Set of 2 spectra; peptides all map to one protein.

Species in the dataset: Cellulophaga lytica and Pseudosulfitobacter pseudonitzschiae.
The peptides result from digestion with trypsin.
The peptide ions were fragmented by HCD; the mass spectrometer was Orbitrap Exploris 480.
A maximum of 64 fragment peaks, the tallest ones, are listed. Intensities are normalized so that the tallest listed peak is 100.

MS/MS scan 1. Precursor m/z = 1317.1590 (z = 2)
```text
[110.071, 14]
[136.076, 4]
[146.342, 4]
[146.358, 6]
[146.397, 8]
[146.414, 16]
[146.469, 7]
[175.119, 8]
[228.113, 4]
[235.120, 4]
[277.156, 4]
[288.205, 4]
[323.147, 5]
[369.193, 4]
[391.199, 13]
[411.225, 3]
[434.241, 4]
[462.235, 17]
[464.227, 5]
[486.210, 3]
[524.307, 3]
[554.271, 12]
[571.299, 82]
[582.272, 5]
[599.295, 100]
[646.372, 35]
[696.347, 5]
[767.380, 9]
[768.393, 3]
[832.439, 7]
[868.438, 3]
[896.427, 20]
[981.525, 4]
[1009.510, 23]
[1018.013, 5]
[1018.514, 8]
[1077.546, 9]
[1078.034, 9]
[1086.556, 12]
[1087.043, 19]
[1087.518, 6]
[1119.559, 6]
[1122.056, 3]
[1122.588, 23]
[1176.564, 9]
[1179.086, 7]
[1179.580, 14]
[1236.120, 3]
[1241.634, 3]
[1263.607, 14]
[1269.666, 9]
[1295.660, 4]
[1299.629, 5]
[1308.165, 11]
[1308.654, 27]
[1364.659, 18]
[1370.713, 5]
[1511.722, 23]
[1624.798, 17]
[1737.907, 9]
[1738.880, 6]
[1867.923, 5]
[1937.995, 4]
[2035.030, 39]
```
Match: YLNAHPAEIIFTSGGTEADNMILR
Chance of being right: 0.99
Fragment assignments: 110.071: imm. H | 136.076: imm. Y | 175.119: y1 | 235.120: internal HP | 277.156: b2 | 288.205: y2 | 323.147: internal NAH | 391.199: b3 | 411.225: internal PAEI | 434.241: a4 | 462.235: b4 | 524.307: internal PAEII | 571.299: a5 | 582.272: b5-17 | 599.295: b5 | 646.372: y5 | 696.347: b6 | 767.380: b7 | 832.439: y7 | 868.438: a8 | 896.427: b8 | 1009.510: b9 | 1018.013: y19^2 | 1018.514: y19^2 M+1 | 1077.546: y20-18^2 | 1078.034: y20-17^2 | 1086.556: y20^2 | 1119.559: y10 | 1122.056: y21^2 | 1122.588: b10 | 1176.564: y11 | 1179.086: y22^2 | 1179.580: y22^2 M+1 | 1263.607: y12 | 1269.666: b11 | 1308.165: prec-18^2 | 1308.654: prec-17^2 | 1364.659: y13 | 1370.713: b12 | 1511.722: y14 | 1624.798: y15 | 1737.907: y16 | 1937.995: y18 | 2035.030: y19

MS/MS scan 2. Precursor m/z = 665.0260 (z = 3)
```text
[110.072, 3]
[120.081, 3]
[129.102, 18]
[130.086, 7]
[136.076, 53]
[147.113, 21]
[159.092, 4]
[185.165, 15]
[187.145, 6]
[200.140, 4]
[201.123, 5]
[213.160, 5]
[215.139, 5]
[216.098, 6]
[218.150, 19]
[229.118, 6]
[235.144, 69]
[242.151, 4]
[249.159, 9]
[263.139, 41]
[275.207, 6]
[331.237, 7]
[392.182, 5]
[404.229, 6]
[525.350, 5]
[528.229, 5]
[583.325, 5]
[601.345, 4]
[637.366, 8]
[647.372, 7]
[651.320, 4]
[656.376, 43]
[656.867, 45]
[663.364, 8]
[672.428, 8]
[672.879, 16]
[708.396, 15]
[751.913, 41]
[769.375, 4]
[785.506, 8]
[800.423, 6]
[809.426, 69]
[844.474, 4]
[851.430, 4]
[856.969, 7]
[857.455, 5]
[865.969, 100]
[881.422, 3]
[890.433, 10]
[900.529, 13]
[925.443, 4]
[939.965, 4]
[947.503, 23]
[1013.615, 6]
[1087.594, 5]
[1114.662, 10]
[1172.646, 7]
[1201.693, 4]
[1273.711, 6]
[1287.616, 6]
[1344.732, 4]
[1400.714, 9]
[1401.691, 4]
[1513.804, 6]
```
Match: VYLDSAATTQVREEVIAK
Chance of being right: 0.99
Fragment assignments: 129.102: y1-18 | 130.086: y1-17 | 136.076: imm. Y | 147.113: y1 | 185.165: internal VI-28 | 200.140: y2-18 | 201.123: y2-17 | 213.160: internal VI | 218.150: y2 | 229.118: internal LD | 235.144: a2 | 263.139: b2 | 331.237: y3 | 392.182: internal YLD | 637.366: y11^2 | 672.879: y12^2 | 708.396: y13^2 | 751.913: y14^2 | 800.423: y15-18^2 | 809.426: y15^2 | 856.969: y16-18^2 | 857.455: y16-17^2 | 865.969: y16^2 | 947.503: y17^2 | 1273.711: y11
Looks chimeric with: QSTLDLFHIKK (2+, m/z 665.38): 216.098: b2 | 275.207: y2 | 525.350: y4 | 785.506: y6 | 900.529: y7 | 1013.615: y8 | 1114.662: y9 | 1201.693: y10

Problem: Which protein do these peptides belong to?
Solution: cysteine desulfurase (Celly_0024, F0RFB7, Cellulophaga lytica).

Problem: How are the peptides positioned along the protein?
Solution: VYLDSAATTQVREEVIAK (4-21), YLNAHPAEIIFTSGGTEADNMILR (57-80).

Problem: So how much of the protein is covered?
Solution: Of the 382 residues in the protein, the peptides cover 42, or 11%.